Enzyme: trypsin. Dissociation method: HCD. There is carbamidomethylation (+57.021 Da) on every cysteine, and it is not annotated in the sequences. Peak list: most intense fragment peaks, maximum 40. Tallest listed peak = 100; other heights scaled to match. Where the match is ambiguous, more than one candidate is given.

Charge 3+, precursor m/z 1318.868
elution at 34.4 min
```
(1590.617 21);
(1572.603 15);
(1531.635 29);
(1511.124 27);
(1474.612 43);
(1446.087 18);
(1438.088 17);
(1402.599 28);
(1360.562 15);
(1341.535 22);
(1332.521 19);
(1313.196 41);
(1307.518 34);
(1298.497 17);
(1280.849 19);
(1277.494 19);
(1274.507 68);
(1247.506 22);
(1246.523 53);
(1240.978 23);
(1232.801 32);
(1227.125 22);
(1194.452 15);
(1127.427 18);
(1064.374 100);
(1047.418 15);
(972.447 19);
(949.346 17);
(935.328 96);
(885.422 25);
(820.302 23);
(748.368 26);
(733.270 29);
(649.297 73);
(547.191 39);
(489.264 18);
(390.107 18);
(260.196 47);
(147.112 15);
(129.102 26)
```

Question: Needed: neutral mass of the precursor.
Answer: That works out to 3953.582 Da: (m/z − 1.00728) × 3.

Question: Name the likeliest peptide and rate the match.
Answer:
1. DCRDWSDEPIKECGTNECLDNNGGCSHVCNDLK (0.99)

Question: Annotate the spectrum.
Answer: {"y1-H2O": 129.102, "y1": 147.112, "y2": 260.196, "int(CND)": 390.107, "y4": 489.264, "b4": 547.191, "y5": 649.297, "b5": 733.270, "y6": 748.368, "b6": 820.302, "y7": 885.422, "b7": 935.328, "y8": 972.447, "b8": 1064.374, "b20++": 1240.978, "y11": 1246.523, "b10": 1274.507, "parent-NH3+++": 1313.196, "y23-NH3++": 1332.521, "y12": 1360.562, "b11": 1402.599, "y13": 1474.612, "b12": 1531.635, "y14-NH3": 1572.603}

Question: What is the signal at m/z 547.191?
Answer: m/z 547.191 is identified as b4, representing the first 4 residues (DCRD), charge 1+.

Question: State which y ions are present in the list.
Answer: y1, y2, y4, y5, y6, y7, y8, y11, y12 and y13.

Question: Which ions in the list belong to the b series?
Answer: b4, b5, b6, b7, b8, b10, b11, b12 and b20.

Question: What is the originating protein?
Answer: Low-density lipoprotein receptor (LDLR, P01130), residues 301 to 333.